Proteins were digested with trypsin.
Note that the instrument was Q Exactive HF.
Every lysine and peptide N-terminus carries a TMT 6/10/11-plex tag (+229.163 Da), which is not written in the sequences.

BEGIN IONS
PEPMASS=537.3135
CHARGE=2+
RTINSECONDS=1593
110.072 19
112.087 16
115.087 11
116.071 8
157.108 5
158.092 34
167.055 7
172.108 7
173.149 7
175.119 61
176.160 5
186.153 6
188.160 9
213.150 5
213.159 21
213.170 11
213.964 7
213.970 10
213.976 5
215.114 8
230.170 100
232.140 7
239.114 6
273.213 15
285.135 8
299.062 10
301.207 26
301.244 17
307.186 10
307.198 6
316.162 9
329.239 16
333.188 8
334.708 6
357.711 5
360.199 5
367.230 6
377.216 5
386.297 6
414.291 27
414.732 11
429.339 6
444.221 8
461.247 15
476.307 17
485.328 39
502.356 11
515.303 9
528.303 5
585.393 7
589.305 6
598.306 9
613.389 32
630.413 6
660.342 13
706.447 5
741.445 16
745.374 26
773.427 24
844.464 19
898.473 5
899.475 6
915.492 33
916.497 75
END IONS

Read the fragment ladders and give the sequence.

Taking the precursor at m/z 537.3135 with its charge of 2+, we get a neutral mass of 1072.612 Da.

Starting from water plus a proton (19.018), the y series reads from the C-terminus:
y1 175.119: +156.101 = R
y2 232.140: +57.021 = G
y3 333.188: +101.048 = T
y4 461.247: +128.059 = Q
y5 589.305: +128.058 = Q
y6 660.342: +71.037 = A
y7 773.427: +113.085 = L/I
Delta (MH+ - last y): 300.19 = A with the terminal +229.16

With a proton (1.007) as the starting point, the b ladder from the N-terminus reads:
b1 301.207: +300.200 = A with the terminal +229.16
b2 414.291: +113.084 = L/I
b3 485.328: +71.037 = A
b4 613.389: +128.061 = Q
b5 741.445: +128.056 = Q
Remaining mass between the last b ion and MH+ - H2O: 314.16 = an unassigned stretch

Peptide: ALAQQTGR | calculated mass: 1072.619 Da. The masses do not tell L from I, so that choice is not read from the ladders.

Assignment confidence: firm, 99%
Annotation: y1 175.119, y2 232.140, y3 333.188, y4 461.247, y5 589.305, y6 660.342, y7 773.427, b1 301.207, b2 414.291, b3 485.328, b4 613.389, b5 741.445, y1-18 157.108, y1-17 158.092, y2-17 215.114, y3-17 316.162, y4-17 444.221, a1 273.213, a2 386.297, a4 585.393, immonium R-17 112.087, tag ion 230.170